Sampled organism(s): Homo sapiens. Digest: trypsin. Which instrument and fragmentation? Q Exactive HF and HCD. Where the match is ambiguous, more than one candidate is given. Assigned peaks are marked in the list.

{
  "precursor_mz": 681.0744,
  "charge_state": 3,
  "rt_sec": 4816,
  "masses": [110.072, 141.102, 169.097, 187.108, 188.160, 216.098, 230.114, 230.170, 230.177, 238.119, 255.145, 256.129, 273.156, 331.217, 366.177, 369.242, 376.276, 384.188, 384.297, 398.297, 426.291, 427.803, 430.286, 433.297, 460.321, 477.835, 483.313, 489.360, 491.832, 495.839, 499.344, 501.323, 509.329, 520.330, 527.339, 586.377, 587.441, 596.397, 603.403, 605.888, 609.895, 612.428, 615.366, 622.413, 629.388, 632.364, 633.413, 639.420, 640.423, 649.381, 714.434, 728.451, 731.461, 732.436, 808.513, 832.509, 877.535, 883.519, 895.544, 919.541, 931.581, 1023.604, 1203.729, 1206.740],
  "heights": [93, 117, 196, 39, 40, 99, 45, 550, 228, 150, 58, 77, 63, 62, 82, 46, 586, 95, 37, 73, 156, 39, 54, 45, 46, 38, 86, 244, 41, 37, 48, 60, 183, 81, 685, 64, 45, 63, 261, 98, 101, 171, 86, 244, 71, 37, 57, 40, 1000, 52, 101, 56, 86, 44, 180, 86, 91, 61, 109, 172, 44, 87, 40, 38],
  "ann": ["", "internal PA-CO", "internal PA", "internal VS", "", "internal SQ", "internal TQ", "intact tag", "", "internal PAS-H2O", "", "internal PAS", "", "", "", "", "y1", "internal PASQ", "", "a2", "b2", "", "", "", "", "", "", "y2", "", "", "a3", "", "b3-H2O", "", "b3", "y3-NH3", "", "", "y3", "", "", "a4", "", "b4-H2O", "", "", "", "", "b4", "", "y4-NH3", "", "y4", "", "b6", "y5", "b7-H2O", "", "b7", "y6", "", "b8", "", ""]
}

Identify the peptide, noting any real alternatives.
[TMT6plex]-PVTIPASQVSTQNLK[TMT6plex], confident